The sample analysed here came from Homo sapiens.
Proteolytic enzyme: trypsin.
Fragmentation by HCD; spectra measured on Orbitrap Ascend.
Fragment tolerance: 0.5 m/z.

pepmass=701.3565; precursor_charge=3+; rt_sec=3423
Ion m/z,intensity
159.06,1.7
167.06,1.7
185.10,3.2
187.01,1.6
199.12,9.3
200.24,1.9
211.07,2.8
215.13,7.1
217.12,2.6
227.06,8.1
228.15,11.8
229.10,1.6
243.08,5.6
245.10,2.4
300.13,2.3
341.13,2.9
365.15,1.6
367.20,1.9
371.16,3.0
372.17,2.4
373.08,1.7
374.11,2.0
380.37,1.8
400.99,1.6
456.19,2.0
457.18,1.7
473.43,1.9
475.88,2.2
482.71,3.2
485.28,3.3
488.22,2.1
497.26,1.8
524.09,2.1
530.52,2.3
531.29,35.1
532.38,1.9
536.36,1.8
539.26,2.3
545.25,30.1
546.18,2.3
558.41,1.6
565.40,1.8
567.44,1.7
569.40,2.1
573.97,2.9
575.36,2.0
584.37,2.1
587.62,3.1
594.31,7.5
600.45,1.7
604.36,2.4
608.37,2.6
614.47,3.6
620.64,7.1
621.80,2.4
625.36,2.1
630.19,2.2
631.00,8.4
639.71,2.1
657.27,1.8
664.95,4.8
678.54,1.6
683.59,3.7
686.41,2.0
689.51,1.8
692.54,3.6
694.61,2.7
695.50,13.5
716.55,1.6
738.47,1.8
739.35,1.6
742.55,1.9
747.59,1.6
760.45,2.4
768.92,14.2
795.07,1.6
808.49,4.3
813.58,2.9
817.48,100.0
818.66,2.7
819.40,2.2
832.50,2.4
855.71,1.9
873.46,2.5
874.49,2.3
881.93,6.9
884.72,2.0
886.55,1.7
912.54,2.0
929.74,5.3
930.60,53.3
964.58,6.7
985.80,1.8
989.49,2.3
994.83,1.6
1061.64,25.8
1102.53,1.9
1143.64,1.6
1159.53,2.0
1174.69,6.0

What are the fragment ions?
185.10 → y1
594.31 → y6
760.45 → y7
573.97 → y10 2+
631.00 → y11 2+
768.92 → y13 2+
817.48 → y14 2+
545.25 → y14 3+
881.93 → y15 2+
930.60 → y16 2+
243.08 → b2
215.13 → a2

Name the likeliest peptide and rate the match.
IEPEPFENC[Carbamidomethyl]LLR[Label:13C(6)15N(4)]PGSPAR[Label:13C(6)15N(4)] - very strong